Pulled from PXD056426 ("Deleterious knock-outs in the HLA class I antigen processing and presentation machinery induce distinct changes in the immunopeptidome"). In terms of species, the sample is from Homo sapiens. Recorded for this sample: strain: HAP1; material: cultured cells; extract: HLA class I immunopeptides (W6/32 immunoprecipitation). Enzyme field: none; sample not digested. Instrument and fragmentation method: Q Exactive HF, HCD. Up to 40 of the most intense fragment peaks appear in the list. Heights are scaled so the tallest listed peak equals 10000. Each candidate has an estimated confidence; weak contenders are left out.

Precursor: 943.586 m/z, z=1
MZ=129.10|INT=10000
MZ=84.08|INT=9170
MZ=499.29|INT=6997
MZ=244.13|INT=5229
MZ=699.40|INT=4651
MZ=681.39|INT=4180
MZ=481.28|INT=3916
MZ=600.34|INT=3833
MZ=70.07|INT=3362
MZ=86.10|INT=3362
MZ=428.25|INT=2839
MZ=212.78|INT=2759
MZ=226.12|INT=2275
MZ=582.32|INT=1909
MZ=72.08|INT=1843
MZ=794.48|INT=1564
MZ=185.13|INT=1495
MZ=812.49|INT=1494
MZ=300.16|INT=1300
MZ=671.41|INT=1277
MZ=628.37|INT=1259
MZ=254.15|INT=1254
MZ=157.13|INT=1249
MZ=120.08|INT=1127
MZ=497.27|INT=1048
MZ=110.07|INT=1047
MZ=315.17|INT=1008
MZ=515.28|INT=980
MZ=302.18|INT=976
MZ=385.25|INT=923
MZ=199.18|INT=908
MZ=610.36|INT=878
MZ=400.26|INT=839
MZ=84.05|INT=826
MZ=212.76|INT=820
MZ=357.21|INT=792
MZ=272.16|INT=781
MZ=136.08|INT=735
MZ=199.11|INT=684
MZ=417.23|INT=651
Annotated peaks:
imm(K-NH3): 84.08
b5: 499.29
internal DK: 244.13
b7: 699.40
b7-H2O: 681.39
b5-H2O: 481.28
b6: 600.34
imm(L/I): 86.10
b4: 428.25
b6-H2O: 582.32
imm(V): 72.08
b8-H2O: 794.48
b2: 185.13
b8: 812.49
b3: 300.16
a7: 671.41
a2: 157.13
internal DKA: 315.17
internal ATVL: 385.25
a4: 400.26
internal LDK: 357.21
a3: 272.16
Candidates:
1) ALDKATVLL (confidence 99%)
Cleavages seen: 7 of 8 | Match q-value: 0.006 | Protein's organism: Homo sapiens | Measured neutral mass: 942.579 Da